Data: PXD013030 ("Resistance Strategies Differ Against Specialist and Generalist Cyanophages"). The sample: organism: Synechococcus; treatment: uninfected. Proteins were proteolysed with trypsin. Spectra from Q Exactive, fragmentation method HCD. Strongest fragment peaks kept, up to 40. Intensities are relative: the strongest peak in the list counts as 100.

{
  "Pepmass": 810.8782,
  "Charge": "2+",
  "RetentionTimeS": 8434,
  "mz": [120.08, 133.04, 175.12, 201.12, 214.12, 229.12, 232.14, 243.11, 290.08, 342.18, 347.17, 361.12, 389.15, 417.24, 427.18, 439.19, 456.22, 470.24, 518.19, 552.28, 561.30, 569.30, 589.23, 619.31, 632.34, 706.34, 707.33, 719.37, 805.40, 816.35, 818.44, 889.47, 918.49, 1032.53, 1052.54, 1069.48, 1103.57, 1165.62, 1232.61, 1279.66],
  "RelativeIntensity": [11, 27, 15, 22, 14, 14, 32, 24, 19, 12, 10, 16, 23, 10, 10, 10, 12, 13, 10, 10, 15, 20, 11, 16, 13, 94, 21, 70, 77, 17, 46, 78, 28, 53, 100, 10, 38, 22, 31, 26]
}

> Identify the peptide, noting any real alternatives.
DLC[+57.0215]EANLVSSDELR - very high

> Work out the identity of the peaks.
175.12 -> y1, 417.24 -> y3, 619.31 -> y5, 706.34 -> y6, 805.40 -> y7, 918.49 -> y8, 1032.53 -> y9, 1103.57 -> y10, 1232.61 -> y11, 229.12 -> b2, 389.15 -> b3, 518.19 -> b4, 589.23 -> b5, 816.35 -> b7, 201.12 -> a2, 290.08 -> int(C[+57.0215]E), 361.12 -> int(C[+57.0215]EA), 133.04 -> imm(C(cam))

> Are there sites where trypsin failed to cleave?
None present.